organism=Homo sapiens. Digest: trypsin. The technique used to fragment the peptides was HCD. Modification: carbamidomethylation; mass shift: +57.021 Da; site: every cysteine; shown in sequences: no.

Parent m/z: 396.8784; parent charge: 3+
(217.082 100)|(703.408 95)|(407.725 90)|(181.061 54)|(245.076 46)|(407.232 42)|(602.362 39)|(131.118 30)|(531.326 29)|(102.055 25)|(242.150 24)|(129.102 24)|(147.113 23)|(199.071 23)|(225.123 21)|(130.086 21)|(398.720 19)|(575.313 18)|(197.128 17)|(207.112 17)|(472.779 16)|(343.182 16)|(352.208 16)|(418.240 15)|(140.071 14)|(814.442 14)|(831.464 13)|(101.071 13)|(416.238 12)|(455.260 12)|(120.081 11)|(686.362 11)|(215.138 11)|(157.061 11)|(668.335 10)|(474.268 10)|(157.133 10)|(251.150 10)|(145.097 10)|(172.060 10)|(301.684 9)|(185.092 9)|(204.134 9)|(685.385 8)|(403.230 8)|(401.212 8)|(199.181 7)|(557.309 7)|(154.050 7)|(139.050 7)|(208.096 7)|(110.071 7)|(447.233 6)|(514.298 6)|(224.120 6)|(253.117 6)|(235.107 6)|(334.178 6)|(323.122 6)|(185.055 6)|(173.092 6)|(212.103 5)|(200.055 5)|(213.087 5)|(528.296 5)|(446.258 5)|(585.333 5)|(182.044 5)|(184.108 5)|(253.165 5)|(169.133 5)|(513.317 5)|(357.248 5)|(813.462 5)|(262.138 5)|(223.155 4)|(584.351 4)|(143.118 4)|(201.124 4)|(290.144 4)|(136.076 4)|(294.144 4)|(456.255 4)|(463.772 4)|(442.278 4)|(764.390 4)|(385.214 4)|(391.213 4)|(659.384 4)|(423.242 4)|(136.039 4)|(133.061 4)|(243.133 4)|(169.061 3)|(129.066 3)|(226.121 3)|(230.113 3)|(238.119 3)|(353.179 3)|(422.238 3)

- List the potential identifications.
  DELQTALRDK, 0.99

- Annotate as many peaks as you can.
  y1 147.113, y2 262.138, y3 418.240, y4 531.326, y5 602.362, y5²⁺ 301.684, y6 703.408, y6²⁺ 352.208, y7 831.464, y7²⁺ 416.238, y8²⁺ 472.779, b2 245.076, y1-H2O 129.102, y1-NH3 130.086, y3-NH3 401.212, y4-H2O 513.317, y4-NH3 514.298, y5-H2O 584.351, y5-NH3 585.333, y7-H2O 813.462, y7-NH3 814.442, y7-H2O²⁺ 407.232, y7-NH3²⁺ 407.725, y8-H2O²⁺ 463.772, y9-H2O²⁺ 528.296, a2 217.082, int TA-CO 145.097, int TA 173.092, int QT-H2O 212.103, int EL-CO 215.138, int EL-H2O 225.123, int QT 230.113, int LQ 242.150, int EL 243.133, int TALR 442.278, int ALRD 456.255, imm. Q 101.071, imm. E 102.055

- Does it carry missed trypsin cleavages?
  n = 1; after R8.

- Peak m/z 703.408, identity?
  That peak, m/z 703.408, is y6: the last 6 residues (TALRDK), charge 1+.